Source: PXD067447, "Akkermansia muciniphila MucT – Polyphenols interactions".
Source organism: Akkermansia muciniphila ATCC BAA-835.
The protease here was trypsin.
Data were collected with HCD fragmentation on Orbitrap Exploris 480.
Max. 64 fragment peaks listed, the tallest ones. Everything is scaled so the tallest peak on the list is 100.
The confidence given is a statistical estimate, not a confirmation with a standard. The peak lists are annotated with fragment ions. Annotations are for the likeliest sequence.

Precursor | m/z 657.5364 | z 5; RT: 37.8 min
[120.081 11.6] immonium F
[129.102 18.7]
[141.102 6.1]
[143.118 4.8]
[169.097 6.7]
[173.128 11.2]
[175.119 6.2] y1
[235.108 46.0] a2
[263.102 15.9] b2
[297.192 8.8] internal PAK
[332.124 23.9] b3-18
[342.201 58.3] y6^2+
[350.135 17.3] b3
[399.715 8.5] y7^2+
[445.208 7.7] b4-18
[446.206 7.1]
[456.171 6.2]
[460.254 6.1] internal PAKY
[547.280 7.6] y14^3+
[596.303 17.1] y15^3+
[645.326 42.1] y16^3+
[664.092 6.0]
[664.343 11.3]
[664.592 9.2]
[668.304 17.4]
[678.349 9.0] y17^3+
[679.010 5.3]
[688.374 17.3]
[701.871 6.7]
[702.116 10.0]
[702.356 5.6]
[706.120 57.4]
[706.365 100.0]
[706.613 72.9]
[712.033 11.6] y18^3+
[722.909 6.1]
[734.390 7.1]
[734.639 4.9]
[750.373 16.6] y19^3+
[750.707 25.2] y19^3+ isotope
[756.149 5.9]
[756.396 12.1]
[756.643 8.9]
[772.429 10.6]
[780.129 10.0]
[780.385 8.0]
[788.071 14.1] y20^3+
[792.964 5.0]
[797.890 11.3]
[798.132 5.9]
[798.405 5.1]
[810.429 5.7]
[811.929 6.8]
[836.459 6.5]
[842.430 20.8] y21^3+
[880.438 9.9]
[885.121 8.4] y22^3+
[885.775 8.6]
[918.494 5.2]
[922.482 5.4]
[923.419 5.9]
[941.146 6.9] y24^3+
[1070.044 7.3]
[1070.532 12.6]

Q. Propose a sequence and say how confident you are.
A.
  DFSIPAKYLDTVFFAEQNRKDDSRPPAR | firm

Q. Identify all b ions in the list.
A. b2 and b3.

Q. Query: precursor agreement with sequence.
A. The calculated m/z is 657.5357, so the error is +1.0 ppm.

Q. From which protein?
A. Uncharacterized protein (Amuc_1988, B2UNT3), residues 397 to 424.

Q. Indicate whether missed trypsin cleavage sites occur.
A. Yes, 3: after K7, R19 and K20.